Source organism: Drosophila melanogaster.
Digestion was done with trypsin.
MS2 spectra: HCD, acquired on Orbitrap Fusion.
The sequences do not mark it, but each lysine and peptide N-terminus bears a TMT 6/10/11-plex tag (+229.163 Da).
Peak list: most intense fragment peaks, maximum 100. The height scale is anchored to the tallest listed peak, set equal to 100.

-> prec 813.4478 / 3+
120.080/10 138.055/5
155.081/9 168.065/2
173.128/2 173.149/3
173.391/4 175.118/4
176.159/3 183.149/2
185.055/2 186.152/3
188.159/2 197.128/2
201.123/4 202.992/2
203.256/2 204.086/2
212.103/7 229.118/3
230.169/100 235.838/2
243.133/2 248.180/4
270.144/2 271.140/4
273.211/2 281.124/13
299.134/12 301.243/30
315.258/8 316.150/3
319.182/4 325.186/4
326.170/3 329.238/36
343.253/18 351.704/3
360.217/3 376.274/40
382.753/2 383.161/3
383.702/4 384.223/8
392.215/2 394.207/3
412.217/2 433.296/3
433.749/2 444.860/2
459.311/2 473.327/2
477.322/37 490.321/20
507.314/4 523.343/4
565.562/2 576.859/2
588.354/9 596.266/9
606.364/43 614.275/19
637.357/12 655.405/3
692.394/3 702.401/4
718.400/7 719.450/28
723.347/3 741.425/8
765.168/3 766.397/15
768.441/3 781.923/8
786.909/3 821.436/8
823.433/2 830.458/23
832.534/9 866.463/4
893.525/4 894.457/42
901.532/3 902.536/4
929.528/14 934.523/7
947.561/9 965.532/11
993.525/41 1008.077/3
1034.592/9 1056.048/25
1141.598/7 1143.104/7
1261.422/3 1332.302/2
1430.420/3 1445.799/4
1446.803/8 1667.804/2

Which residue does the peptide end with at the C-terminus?
Lysine, written K.

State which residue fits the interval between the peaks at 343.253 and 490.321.
It works out to 147.068, which fits phenylalanine (F) (residue mass 147.068).

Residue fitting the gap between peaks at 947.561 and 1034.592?
A residue mass of 87.032, that of serine (S), matches the observed gap of 87.031.

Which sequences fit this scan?
IFM(ox)EQVPGGSLSDLLETK, 99%

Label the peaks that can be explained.
immonium F 120.08, int PGG 212.10, tag ion 230.17, int PGGS 299.13, a1 315.26, int LSD 316.15, int QVP 325.19, b1 343.25, y1 376.27, int PGGSL 412.22, y2-H2O 459.31, y2 477.32, b2 490.32, y3-H2O 588.35, y3 606.36, b3 637.36, b4-CH4SO 702.40, y4 719.45, b4 766.40, b5-CH4SO 830.46, y5 832.53, a5 866.46, b5 894.46, b6-CH4SO 929.53, y6 947.56, a6 965.53, b6 993.53, y7 1034.59, y12 1445.80

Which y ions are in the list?
y1, y2, y3, y4, y5, y6, y7 and y12.